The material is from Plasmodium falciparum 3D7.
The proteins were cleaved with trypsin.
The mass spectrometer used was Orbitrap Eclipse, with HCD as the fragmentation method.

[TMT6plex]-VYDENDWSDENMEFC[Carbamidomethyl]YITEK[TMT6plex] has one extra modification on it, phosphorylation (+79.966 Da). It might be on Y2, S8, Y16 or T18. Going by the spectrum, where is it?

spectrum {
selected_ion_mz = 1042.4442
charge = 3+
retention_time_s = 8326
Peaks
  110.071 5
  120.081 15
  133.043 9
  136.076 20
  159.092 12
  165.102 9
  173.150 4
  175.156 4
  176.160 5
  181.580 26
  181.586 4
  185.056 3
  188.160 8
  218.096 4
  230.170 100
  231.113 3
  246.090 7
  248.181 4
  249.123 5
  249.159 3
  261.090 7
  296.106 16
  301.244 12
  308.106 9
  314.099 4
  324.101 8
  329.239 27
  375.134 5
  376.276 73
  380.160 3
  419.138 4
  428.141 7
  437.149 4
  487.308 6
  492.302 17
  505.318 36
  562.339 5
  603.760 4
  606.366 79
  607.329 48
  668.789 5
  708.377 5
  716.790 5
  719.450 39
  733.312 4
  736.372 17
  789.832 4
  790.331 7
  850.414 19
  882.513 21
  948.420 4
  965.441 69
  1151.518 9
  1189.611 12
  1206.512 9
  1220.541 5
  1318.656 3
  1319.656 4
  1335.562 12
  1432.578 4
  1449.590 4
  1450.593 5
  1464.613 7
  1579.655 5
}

b3 at 607.329, b5 at 850.414 and b6 at 965.441 will fit S8 but will not fit Y2. Compatible with y5 at 882.513, y7 at 1189.611 and y8 at 1318.656: S8. Not compatible: Y16. Judged by y3 at 606.366, y4 at 719.450 and y5 at 882.513, the fit is to S8 and not to T18. S8 bears the modification, and the peptide is [TMT6plex]-VYDENDWS[Phospho]DENMEFC[Carbamidomethyl]YITEK[TMT6plex].

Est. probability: 99%
Annotated peaks:
| m/z | ion |
|---|---|
| 376.276 | y1 +K[TMT6plex] |
| 505.318 | y2 +E |
| 606.366 | y3 +T |
| 719.450 | y4 +I |
| 882.513 | y5 +Y |
| 1189.611 | y7 +FC[Carbamidomethyl] |
| 1318.656 | y8 +E |
| 329.239 | b1 +[TMT6plex]-V |
| 492.302 | b2 +Y |
| 607.329 | b3 +D |
| 736.372 | b4 +E |
| 850.414 | b5 +N |
| 965.441 | b6 +D |
| 1151.518 | b7 +W |
| 487.308 | y2-H2O |
| 948.420 | b6-NH3 |
| 1220.541 | b8-H3PO4 |
| 1335.562 | b9-H3PO4 |
| 1464.613 | b10-H3PO4 |
| 301.244 | a1 |
| 708.377 | a4 |
| 218.096 | int NM-CO |
| 246.090 | int NM |
| 261.090 | int ME |
| 296.106 | int C[Carbamidomethyl]Y-CO |
| 308.106 | int FC[Carbamidomethyl] |
| 324.101 | int C[Carbamidomethyl]Y |
| 375.134 | int ENM |
| 419.138 | int EFC[Carbamidomethyl]-H2O |
| 437.149 | int EFC[Carbamidomethyl] |
| 120.081 | imm. F |
| 133.043 | imm. C(cam) |
| 136.076 | imm. Y |
| 159.092 | imm. W |
| 230.170 | cleaved tag |
| 1319.656 | y8+i |